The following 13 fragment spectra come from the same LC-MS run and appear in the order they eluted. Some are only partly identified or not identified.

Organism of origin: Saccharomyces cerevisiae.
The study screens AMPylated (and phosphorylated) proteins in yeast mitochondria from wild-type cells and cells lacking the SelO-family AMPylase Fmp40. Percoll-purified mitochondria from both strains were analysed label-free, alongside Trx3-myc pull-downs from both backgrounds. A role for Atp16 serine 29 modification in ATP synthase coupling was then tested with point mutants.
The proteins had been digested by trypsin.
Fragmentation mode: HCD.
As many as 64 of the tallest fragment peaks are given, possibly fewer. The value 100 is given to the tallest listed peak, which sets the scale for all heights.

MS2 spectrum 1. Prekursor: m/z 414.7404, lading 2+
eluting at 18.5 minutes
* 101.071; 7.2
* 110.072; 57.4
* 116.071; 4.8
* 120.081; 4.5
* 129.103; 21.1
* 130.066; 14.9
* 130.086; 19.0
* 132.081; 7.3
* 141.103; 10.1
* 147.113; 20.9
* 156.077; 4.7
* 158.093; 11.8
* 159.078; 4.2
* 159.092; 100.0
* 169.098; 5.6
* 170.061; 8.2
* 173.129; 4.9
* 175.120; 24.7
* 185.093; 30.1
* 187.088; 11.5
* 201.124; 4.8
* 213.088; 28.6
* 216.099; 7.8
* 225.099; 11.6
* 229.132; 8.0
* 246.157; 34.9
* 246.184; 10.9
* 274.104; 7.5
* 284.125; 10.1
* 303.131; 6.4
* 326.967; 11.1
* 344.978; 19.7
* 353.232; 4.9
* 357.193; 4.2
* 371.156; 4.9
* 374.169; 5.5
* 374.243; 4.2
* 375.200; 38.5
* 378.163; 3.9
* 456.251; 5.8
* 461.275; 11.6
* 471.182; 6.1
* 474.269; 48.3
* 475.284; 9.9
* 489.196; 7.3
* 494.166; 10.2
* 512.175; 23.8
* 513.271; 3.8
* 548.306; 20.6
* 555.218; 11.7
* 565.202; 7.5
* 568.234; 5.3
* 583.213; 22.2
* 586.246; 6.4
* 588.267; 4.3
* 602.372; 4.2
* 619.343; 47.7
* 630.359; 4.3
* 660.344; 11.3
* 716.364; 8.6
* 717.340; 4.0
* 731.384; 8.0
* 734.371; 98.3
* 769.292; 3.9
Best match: HGFILNK
Certainty: 0.80
What each peak is:
y1 +K: 147.113
y3 +LN: 374.243
y1-H2O: 129.103
y1-NH3: 130.086
immonium H: 110.072
immonium F: 120.081

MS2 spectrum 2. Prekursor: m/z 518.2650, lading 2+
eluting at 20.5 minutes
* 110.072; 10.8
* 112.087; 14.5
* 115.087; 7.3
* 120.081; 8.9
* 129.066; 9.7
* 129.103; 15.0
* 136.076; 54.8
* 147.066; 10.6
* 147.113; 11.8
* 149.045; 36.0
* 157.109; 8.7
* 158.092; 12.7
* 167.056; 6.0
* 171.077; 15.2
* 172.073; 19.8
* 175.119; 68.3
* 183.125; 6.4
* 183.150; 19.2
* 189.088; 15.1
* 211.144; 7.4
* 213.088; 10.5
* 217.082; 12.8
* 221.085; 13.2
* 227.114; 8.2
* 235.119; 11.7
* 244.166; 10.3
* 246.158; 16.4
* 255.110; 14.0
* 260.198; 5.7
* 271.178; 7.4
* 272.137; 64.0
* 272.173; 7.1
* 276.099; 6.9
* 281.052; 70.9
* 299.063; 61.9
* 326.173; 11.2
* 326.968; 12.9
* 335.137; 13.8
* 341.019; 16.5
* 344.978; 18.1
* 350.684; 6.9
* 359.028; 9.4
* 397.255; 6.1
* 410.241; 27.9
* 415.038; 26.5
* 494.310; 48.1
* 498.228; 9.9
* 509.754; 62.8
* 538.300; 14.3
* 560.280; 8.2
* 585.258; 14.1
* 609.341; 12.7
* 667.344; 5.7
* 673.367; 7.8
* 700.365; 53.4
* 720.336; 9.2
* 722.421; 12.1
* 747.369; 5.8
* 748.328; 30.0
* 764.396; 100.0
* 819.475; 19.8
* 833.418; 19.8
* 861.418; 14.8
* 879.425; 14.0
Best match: RDPESYLR
Certainty: 0.99
What each peak is:
y1 +R: 175.119
y4 +SYL: 538.300
y5 +E: 667.344
y6 +P: 764.396
y7 +D: 879.425
b2 +RD: 272.137
b4 +PE: 498.228
b5 +S: 585.258
b6 +Y: 748.328
b7 +L: 861.418
y1-H2O: 157.109
y1-NH3: 158.092
y2-NH3: 271.178
y6-NH3: 747.369
b2-NH3: 255.110
a6: 720.336
a7: 833.418
precursor-NH3^2+: 509.754
immonium R-NH3: 112.087
immonium Y: 136.076

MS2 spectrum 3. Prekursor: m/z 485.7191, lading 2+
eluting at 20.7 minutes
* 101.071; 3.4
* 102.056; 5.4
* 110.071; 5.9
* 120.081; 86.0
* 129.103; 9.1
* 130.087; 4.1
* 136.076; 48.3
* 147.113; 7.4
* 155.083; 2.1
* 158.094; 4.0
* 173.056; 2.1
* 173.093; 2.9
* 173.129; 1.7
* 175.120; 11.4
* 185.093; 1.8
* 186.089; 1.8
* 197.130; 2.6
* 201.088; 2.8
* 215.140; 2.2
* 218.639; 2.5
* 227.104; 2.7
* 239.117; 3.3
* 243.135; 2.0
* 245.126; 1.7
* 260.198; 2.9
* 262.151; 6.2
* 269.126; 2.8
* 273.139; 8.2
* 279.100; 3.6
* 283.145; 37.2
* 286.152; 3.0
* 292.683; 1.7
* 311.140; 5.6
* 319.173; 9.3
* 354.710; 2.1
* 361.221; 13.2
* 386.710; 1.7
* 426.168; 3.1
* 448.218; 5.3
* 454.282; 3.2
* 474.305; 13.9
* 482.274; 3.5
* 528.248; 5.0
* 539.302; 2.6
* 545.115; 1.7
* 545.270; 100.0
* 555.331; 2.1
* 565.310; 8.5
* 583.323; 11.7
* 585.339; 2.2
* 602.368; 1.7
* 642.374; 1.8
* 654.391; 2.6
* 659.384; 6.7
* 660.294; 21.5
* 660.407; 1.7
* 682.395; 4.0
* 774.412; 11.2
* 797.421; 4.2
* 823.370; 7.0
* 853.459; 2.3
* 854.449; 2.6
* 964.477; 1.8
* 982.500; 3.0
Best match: FYDPESGR
Certainty: 0.98
What each peak is:
y1 +R: 175.120
y3 +SG: 319.173
y4 +E: 448.218
y5 +P: 545.270
y5^2+: 273.139
y6 +D: 660.294
y7 +Y: 823.370
b2 +FY: 311.140
b3 +D: 426.168
y1-NH3: 158.094
y5-NH3: 528.248
a2: 283.145
PE internal: 227.104
YD internal: 279.100
immonium E: 102.056
immonium F: 120.081
immonium Y: 136.076

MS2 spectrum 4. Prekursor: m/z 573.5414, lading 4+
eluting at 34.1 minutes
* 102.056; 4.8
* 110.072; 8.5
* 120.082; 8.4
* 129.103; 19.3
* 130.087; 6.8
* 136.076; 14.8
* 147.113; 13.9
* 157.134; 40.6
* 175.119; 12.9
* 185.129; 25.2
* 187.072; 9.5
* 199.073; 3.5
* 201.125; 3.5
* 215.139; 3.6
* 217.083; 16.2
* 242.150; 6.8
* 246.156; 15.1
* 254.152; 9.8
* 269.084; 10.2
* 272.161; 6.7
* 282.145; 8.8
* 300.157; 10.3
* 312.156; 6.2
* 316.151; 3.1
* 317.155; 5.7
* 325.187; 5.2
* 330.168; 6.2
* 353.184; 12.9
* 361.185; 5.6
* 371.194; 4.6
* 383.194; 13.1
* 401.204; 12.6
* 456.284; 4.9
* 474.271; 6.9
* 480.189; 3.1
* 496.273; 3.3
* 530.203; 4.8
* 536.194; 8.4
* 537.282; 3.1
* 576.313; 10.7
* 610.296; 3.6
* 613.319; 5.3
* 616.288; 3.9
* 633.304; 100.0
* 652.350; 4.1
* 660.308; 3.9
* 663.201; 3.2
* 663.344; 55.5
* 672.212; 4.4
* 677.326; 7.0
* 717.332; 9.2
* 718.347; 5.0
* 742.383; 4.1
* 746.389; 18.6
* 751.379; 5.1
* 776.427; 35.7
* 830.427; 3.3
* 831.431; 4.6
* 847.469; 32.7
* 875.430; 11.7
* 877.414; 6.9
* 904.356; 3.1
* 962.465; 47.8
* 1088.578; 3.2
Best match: KAYENAIEFHEKDELLDAR
Certainty: 0.90
What each peak is:
y1 +R: 175.119
y2 +A: 246.156
y3 +D: 361.185
y4 +L: 474.271
y7 +DEL: 831.431
y9 +EK: 1088.578
y10^2+ +H: 613.319
y12^2+ +EF: 751.379
b6: 677.326
y12-H2O^2+: 742.383
b6-NH3: 660.308
b6-H2O^2+: 330.168
immonium E: 102.056
immonium H: 110.072
immonium F: 120.082
immonium Y: 136.076
Probable co-eluting peptide: ALSEIPMTER/2 at m/z 573.80, with b2 185.129, b3 272.161, b4 401.204, y5 633.304, y6 746.389, y8 962.465

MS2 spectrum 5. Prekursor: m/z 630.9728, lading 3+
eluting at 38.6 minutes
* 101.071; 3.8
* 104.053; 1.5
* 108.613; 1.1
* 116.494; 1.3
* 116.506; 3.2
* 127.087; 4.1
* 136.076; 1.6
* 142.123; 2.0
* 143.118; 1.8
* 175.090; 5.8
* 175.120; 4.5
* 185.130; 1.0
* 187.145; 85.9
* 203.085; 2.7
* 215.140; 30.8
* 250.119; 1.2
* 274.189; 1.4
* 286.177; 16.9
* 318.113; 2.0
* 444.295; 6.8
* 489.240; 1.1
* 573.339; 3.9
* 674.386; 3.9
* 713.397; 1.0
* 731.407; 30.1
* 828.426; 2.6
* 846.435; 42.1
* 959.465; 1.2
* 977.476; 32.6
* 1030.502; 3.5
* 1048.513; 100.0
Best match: NYDVLVDEHSTPSVGMK
Certainty: 0.60
What each peak is:
a2: 250.119
immonium M: 104.053
immonium Y: 136.076

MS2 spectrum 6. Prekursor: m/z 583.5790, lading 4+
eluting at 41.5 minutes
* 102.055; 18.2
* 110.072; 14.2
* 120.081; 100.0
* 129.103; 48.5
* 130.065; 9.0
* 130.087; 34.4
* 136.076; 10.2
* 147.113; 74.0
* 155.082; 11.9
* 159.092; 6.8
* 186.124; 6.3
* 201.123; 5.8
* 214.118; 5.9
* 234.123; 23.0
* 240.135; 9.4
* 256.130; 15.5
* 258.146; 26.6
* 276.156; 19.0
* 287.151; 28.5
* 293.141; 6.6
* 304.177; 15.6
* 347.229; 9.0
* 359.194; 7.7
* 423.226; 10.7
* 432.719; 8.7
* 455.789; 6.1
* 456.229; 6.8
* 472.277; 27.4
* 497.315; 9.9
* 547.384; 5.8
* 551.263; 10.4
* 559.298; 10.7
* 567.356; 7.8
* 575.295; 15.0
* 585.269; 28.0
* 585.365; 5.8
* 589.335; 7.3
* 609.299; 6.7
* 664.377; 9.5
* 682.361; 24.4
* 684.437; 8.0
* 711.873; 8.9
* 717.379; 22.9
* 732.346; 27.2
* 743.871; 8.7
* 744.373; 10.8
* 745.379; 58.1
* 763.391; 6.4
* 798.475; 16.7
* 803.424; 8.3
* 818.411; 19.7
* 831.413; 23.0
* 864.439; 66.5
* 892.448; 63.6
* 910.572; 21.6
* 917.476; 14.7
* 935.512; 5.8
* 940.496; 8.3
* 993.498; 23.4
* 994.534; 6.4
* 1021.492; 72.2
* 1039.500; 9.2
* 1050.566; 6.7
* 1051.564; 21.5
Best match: KEIITVNVAPGHHFNDVITVK
Certainty: 0.90
What each peak is:
y1 +K: 147.113
y3 +TV: 347.229
y8: 935.512
y12^2+: 682.361
b2 +KE: 258.146
b5 +IIT: 585.365
b6 +V: 684.437
b7 +N: 798.475
y1-H2O: 129.103
y1-NH3: 130.087
b2-H2O: 240.135
b5-H2O: 567.356
immonium E: 102.055
immonium H: 110.072
immonium F: 120.081
Probable co-eluting peptide: RANNEFVVTNMPLDK/3 at m/z 583.30, with b4 456.229, y4 472.277, b6 732.346, y7 818.411, b7 831.413, y8 917.476

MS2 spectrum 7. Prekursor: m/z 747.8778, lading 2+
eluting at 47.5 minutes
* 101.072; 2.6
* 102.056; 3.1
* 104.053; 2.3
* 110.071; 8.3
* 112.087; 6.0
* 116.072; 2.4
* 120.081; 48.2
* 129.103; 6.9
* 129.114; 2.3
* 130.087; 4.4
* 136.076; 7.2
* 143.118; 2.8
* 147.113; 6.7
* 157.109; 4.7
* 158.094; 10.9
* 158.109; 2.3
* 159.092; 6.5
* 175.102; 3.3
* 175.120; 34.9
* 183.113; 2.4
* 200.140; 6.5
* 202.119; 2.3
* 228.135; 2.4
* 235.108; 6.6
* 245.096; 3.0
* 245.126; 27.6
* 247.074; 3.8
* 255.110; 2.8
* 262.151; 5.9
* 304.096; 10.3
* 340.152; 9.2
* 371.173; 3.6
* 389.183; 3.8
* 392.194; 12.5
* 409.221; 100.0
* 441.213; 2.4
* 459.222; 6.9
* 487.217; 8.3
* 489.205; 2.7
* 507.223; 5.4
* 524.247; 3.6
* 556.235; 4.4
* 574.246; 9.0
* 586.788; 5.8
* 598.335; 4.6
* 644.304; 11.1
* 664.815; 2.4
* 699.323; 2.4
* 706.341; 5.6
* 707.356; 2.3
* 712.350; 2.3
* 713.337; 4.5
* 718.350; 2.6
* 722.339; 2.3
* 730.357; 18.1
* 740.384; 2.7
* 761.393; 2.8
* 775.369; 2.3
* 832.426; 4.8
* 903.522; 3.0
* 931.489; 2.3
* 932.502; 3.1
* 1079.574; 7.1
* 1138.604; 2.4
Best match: MDGIFVAYHNISK
Certainty: 0.99
What each peak is:
y1 +K: 147.113
y5: 598.335
y6 +Y: 761.393
y7 +A: 832.426
y8 +V: 931.489
b2 +MD: 247.074
b3 +G: 304.096
y1-H2O: 129.103
y1-NH3: 130.087
immonium M: 104.053
immonium H: 110.071
immonium F: 120.081
immonium Y: 136.076

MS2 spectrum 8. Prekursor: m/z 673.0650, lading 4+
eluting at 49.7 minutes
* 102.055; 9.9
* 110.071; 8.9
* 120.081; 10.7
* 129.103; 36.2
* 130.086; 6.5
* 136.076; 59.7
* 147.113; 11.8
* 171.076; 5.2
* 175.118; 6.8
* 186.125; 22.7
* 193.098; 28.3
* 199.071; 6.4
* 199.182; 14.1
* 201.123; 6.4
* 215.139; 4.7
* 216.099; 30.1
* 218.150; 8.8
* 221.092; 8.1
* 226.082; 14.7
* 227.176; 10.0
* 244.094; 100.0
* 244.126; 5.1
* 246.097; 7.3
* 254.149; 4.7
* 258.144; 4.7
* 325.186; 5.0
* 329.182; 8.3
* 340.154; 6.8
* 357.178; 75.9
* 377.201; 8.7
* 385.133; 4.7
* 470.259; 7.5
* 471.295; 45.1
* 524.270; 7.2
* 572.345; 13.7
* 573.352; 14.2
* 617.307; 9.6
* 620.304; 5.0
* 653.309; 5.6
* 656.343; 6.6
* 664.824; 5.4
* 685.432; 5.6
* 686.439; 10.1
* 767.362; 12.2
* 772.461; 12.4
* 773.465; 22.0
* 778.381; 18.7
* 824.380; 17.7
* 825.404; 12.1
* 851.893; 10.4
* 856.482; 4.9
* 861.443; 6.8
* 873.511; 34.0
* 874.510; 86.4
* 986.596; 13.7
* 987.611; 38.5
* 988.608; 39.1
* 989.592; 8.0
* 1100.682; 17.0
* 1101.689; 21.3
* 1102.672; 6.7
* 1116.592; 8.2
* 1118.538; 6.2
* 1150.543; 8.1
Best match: GYGKPSLGGPFHLEDM(+15.99)YGNEFTEK
Certainty: 0.90
What each peak is:
y1 +K: 147.113
y3 +TE: 377.201
y4 +F: 524.270
y5 +E: 653.309
y6 +N: 767.362
y7 +G: 824.380
b2 +GY: 221.092
b13^2+: 656.343
b15^2+ +ED: 778.381
b16^2+ +M(+15.99): 851.893
y1-H2O: 129.103
y1-NH3: 130.086
y2-H2O: 258.144
a2: 193.098
LGGP internal: 325.186
immonium E: 102.055
immonium H: 110.071
immonium F: 120.081
immonium Y: 136.076

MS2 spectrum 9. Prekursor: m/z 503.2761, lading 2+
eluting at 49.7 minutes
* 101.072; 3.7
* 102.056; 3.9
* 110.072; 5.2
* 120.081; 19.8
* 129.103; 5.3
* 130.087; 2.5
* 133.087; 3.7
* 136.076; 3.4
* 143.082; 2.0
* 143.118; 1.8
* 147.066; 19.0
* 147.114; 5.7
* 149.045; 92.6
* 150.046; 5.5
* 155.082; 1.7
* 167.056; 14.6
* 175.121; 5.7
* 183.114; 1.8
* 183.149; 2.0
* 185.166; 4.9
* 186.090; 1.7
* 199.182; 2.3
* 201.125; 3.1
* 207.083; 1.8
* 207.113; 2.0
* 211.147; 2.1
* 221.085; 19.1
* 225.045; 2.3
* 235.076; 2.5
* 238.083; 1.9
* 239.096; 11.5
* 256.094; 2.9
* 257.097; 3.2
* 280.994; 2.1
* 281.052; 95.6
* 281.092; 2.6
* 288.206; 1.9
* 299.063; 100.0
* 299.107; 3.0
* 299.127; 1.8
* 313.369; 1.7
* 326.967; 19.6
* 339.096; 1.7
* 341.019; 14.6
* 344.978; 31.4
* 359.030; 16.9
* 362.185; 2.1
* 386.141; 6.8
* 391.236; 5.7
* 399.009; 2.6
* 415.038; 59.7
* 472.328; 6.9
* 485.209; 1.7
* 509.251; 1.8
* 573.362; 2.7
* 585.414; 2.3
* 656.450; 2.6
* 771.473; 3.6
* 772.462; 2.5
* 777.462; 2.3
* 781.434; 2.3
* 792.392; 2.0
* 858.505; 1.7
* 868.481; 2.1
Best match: M(+15.99)SDALALLR
Certainty: 0.90
What each peak is:
y1 +R: 175.121
y2 +L: 288.206
y4 +AL: 472.328
y5 +L: 585.414
y6 +A: 656.450
y7 +D: 771.473
y8 +S: 858.505
b2 +M(+15.99)S: 235.076
a2: 207.083

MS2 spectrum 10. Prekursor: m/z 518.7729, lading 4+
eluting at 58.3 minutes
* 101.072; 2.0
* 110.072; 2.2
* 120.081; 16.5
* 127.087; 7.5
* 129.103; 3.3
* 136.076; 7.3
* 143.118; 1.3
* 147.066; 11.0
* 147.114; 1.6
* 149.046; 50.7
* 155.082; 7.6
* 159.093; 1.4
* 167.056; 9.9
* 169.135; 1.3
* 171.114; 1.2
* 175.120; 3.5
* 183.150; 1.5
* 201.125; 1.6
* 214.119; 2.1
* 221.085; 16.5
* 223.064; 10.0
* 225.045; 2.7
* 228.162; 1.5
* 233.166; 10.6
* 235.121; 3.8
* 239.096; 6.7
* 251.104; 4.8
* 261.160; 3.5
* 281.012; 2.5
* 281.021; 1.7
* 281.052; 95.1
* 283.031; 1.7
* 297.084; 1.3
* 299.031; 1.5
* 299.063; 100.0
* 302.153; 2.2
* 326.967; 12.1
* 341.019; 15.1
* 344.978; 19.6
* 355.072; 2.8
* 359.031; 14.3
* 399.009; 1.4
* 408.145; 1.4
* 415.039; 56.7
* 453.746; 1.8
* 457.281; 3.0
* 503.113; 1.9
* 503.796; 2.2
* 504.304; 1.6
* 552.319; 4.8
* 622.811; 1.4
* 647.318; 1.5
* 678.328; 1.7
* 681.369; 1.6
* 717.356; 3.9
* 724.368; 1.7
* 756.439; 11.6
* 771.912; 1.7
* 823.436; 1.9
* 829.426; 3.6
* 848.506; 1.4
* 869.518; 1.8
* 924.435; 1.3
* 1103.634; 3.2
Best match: GPFIDYEFPHLPNELKR
Certainty: 0.90
What each peak is:
y1 +R: 175.120
y6: 756.439
y7 +L: 869.518
y8^2+ +H: 503.796
y9 +P: 1103.634
y9^2+: 552.319
y12^2+ +YEF: 771.912
y13^2+ +D: 829.426
b2 +GP: 155.082
b3 +F: 302.153
y11-H2O^2+: 681.369
a2: 127.087
immonium H: 110.072
immonium F: 120.081
immonium Y: 136.076

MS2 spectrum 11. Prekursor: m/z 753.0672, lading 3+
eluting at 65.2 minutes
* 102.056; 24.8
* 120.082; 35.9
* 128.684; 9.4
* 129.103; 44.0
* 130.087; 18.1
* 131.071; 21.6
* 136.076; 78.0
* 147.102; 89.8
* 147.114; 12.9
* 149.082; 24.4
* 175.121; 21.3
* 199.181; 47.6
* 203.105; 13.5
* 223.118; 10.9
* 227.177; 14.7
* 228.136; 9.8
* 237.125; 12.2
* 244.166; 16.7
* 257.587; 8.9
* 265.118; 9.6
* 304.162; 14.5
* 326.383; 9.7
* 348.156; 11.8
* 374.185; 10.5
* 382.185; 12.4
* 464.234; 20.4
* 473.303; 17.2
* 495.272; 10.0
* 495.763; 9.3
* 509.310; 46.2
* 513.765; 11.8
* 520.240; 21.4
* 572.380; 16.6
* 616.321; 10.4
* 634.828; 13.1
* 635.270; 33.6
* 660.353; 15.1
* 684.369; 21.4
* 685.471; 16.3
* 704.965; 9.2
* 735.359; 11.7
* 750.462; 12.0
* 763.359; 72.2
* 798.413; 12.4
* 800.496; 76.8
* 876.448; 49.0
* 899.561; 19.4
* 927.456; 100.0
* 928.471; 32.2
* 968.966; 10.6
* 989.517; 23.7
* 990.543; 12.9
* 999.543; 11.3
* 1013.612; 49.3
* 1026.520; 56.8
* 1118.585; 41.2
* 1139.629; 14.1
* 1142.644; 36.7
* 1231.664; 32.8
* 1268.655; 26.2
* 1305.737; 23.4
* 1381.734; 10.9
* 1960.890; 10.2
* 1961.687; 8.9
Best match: IRDIADNEVIELLKDSEER
Certainty: 0.99
What each peak is:
y1 +R: 175.121
y2 +E: 304.162
y4 +SE: 520.240
y5 +D: 635.270
y6 +K: 763.359
y6^2+: 382.185
y7 +L: 876.448
y8 +L: 989.517
y8^2+: 495.272
y9 +E: 1118.585
y10 +I: 1231.664
y10^2+: 616.321
b6: 684.369
b7 +N: 798.413
b8 +E: 927.456
b8^2+: 464.234
b9 +V: 1026.520
b9^2+: 513.765
b11 +IE: 1268.655
b11^2+: 634.828
b12 +L: 1381.734
y16-NH3^2+: 928.471
LL-CO internal: 199.181
LL internal: 227.177
immonium E: 102.056

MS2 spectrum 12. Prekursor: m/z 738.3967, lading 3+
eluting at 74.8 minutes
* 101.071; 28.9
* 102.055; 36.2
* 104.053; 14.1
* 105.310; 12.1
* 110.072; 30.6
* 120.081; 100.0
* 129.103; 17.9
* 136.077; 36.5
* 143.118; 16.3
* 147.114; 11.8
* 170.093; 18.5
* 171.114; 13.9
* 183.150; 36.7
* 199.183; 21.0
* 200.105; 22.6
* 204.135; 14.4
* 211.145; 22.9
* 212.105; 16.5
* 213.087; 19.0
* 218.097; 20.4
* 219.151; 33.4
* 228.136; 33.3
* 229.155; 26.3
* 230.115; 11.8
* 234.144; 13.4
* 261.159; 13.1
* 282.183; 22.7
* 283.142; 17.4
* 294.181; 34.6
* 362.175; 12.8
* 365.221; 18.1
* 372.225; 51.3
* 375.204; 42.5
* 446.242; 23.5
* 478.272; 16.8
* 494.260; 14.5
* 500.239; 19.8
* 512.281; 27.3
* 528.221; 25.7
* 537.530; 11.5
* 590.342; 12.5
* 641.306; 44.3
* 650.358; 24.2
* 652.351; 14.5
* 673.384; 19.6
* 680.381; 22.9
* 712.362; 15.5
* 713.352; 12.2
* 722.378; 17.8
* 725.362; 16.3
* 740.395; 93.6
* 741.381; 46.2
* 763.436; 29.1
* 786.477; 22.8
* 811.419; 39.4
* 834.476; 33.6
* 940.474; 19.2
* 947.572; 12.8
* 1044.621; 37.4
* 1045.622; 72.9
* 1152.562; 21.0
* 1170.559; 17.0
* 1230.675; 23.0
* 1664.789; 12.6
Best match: FDHGAIVAQTEPLAIATMLSK
Certainty: 0.99
What each peak is:
y1 +K: 147.114
y2 +S: 234.144
y4 +ML: 478.272
y6 +AT: 650.358
y7 +I: 763.436
y8 +A: 834.476
y9 +L: 947.572
y10 +P: 1044.621
b5: 528.221
b6 +I: 641.306
b8 +VA: 811.419
y1-H2O: 129.103
b7-H2O: 722.378
b11-NH3: 1152.562
PLA internal: 282.183
immonium Q: 101.071
immonium E: 102.055
immonium M: 104.053
immonium H: 110.072
immonium F: 120.081

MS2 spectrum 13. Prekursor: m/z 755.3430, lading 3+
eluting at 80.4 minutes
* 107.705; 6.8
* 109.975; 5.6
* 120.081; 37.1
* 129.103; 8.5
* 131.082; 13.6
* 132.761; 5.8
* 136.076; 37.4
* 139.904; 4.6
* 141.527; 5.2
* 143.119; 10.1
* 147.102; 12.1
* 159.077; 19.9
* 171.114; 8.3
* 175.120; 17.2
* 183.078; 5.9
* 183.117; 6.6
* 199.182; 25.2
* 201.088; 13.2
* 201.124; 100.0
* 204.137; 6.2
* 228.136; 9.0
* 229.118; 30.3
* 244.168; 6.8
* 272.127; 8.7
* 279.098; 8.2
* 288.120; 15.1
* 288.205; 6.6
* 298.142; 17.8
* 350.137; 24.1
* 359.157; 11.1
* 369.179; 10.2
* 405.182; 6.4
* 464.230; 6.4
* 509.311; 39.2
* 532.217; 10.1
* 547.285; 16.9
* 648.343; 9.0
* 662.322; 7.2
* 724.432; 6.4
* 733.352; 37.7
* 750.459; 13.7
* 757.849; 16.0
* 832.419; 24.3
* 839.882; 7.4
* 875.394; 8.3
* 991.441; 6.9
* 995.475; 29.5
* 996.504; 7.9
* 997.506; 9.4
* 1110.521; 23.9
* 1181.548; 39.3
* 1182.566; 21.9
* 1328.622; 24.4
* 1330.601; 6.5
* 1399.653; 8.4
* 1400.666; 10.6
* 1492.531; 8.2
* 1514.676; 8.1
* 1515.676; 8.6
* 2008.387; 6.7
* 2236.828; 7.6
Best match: DLSAEAYDAFADYVADDEKR
Certainty: 0.99
What each peak is:
y1 +R: 175.120
y4 +DEK: 547.285
y5 +D: 662.322
y6 +A: 733.352
y7 +V: 832.419
y8 +Y: 995.475
y9 +D: 1110.521
y10 +A: 1181.548
y11 +F: 1328.622
y12 +A: 1399.653
y13 +D: 1514.676
y13^2+: 757.849
b2 +DL: 229.118
b3-H2O: 298.142
b4-H2O: 369.179
a2: 201.124
SA-CO internal: 131.082
VA-CO internal: 143.119
SA internal: 159.077
VA internal: 171.114
AE-H2O internal: 183.078
AE internal: 201.088
AEA internal: 272.127
YD internal: 279.098
SAE internal: 288.120
AYD internal: 350.137
SAEA internal: 359.157
DAFA internal: 405.182
immonium F: 120.081
immonium Y: 136.076
y12 isotope: 1400.666
y13 isotope: 1515.676